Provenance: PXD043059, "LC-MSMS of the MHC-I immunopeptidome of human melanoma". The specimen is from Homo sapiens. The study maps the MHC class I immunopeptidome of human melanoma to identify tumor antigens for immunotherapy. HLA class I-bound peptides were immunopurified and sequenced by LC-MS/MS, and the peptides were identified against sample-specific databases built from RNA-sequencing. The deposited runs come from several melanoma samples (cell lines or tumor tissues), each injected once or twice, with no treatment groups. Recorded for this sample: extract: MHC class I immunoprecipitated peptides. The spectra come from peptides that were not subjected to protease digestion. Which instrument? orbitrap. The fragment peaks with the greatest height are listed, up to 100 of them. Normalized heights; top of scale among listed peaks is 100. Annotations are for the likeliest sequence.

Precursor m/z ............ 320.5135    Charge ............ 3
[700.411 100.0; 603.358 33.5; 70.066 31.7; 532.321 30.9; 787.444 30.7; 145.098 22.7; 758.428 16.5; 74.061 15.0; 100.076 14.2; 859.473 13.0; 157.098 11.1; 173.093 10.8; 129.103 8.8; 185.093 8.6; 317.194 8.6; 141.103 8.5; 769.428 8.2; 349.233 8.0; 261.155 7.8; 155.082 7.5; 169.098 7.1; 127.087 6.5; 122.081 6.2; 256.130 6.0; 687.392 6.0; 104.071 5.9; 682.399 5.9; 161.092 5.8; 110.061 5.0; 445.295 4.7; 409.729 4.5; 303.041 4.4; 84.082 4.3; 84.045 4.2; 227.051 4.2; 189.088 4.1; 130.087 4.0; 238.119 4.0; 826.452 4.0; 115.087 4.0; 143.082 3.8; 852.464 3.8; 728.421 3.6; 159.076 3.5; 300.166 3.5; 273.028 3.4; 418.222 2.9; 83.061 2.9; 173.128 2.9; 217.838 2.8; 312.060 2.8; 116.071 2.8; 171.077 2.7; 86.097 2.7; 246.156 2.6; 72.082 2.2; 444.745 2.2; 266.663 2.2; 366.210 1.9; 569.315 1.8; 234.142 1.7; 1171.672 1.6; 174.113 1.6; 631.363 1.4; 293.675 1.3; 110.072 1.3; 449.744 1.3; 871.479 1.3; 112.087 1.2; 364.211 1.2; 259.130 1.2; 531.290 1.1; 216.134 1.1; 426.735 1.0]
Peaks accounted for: 70.066 -> imm P, 74.061 -> imm T, 84.082 -> imm K-17, 112.087 -> imm R-17, 115.087 -> internal AA-28, 141.103 -> internal PA-28, 143.082 -> internal AA, 145.098 -> a2, 155.082 -> b2-18, 157.098 -> internal SP-28, 159.076 -> internal AS, 161.092 -> internal TS-28, 169.098 -> internal PA, 171.077 -> internal TS-18, 173.093 -> b2, 185.093 -> internal SP, 189.088 -> internal TS, 216.134 -> internal SK, 234.142 -> y7^3, 238.119 -> internal SPA-18, 246.156 -> y2, 256.130 -> internal SPA, 266.663 -> y5^2, 300.166 -> y3-17, 317.194 -> y3, 444.745 -> y9^2, 532.321 -> y5, 603.358 -> y6, 682.399 -> y7-18, 700.411 -> y7, 769.428 -> y8-18, 787.444 -> y8
Hits:
* ATSPASKAAR 99%
Elemental formula: C39H70N14O14; Calculated monoisotopic mass: 958.5196 Da; Precursor error: -1.0 ppm; Share of listed intensity explained: 69%; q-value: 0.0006; Observed mass: 958.519 Da; Order taken from the database: S6-K7, A9-R10